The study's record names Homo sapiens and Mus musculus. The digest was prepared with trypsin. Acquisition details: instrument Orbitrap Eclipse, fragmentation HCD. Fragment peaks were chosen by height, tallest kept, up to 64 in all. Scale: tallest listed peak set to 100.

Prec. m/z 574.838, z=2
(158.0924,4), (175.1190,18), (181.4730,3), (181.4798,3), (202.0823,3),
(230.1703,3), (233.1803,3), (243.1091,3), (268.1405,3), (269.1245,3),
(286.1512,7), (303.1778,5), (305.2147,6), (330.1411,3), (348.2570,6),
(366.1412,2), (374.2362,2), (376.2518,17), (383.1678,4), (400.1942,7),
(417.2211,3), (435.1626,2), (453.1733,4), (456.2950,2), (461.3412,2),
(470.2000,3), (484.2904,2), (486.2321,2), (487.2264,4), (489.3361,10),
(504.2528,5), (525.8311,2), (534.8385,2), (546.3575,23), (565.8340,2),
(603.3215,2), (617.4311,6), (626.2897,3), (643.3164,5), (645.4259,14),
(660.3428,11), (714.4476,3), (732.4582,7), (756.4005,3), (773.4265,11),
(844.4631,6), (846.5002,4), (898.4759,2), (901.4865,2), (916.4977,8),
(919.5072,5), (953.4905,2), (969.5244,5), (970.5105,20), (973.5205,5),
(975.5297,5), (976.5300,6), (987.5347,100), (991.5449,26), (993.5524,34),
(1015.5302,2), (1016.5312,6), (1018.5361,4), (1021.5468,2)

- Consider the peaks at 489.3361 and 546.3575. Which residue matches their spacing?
  The gap amounts to 57.0214; the matching residue is glycine (G) at residue mass 57.0215.

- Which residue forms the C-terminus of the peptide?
  Arginine, R.

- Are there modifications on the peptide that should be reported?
  Yes, as follows: a TMTpro tag on the N-terminus.

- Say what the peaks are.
  175.1190 (y1+) | 303.1778 (y2+) | 417.2211 (y3+) | 504.2528 (y4+) | 603.3215 (y5+) | 660.3428 (y6+) | 773.4265 (y7+) | 376.2518 (b1+) | 489.3361 (b2+) | 546.3575 (b3+) | 645.4259 (b4+) | 732.4582 (b5+) | 846.5002 (b6+) | 158.0924 (y1-NH3+) | 286.1512 (y2-NH3+) | 400.1942 (y3-NH3+) | 487.2264 (y4-NH3+) | 643.3164 (y6-NH3+) | 756.4005 (y7-NH3+) | 714.4476 (b5-H2O+) | 348.2570 (a1+) | 461.3412 (a2+) | 617.4311 (a4+) | 565.8340 (p-H2O++) | 330.1411 (internal SNQ) | 305.2147 (tag ion)

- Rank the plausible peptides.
  (+304.21)-AIGVSNQR
Conf.: 99%

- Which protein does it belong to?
  Glycerol kinase 3 (GK3, Q14409, Homo sapiens), residues 87 to 94 (shared; other genes: 3).

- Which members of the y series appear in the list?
  y1, y2, y3, y4, y5, y6 and y7.

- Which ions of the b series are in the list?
  b1, b2, b3, b4, b5 and b6.

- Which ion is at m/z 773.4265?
  The peak at m/z 773.4265 is assigned to y7+, which represents the last 7 residues (IGVSNQR), charge 1+.